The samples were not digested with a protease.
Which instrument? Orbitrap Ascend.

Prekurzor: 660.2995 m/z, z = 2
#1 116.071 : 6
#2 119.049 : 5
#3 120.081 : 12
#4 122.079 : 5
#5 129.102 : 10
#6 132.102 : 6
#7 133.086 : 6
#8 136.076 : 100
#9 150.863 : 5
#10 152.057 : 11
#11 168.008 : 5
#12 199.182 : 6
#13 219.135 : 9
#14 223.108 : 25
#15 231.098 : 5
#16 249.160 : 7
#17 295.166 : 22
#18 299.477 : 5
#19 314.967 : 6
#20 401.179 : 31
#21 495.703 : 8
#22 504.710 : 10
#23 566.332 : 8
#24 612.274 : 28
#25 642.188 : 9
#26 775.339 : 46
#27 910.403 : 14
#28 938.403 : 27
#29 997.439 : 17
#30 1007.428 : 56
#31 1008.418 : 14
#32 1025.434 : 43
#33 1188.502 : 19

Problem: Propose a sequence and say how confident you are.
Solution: REDPNYYSYL (confident, 99%)

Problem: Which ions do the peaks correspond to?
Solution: 132.102 is y1, 136.076 is Y immonium, 295.166 is y2, 401.179 is b3, 504.710 is b8-NH3(2+), 612.274 is b5, 775.339 is b6, 910.403 is a7, 938.403 is b7, 997.439 is a8, 1007.428 is b8-H2O, 1025.434 is b8, 1188.502 is b9

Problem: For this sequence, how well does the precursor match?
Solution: Since the calculated m/z is 660.2988, the error works out to +1.1 ppm.

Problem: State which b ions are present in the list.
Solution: b3, b5, b6, b7, b8 and b9.